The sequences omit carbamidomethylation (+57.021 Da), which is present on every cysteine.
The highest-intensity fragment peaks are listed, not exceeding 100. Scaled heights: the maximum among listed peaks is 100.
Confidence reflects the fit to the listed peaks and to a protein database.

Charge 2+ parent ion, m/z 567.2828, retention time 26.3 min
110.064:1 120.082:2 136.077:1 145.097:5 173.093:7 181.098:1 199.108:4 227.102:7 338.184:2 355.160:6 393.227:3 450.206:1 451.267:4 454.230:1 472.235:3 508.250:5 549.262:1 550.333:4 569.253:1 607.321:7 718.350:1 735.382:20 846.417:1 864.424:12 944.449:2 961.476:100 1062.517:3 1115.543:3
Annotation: 393.23 -> y_3 | 508.25 -> y_4 | 607.32 -> y_5 | 735.38 -> y_6 | 864.42 -> y_7 | 961.48 -> y_8 | 1062.52 -> y_9 | 173.09 -> b_2 | 718.35 -> y_6-NH3 | 846.42 -> y_7-H2O | 944.45 -> y_8-NH3 | 472.24 -> y_8-H2O^2+ | 145.10 -> a_2 | 181.10 -> int(TP-H2O) | 199.11 -> int(TP) | 227.10 -> int(PE) | 355.16 -> int(PEQ) | 454.23 -> int(PEQV) | 120.08 -> F immonium
Likeliest peptide: ATPEQVDAFR
Estimated confidence: 0.99
PTMs: none
Explained intensity: 91%
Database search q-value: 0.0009
Observed mass: 1132.551 Da
Order not shown by the fragments: A8-R10

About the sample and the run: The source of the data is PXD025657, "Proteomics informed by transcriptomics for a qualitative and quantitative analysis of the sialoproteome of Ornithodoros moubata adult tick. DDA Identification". The sample was prepared from Ornithodoros moubata. The sample: material: saliva; time: adult. Cleavage enzyme: trypsin. Recorded on TripleTOF 6600.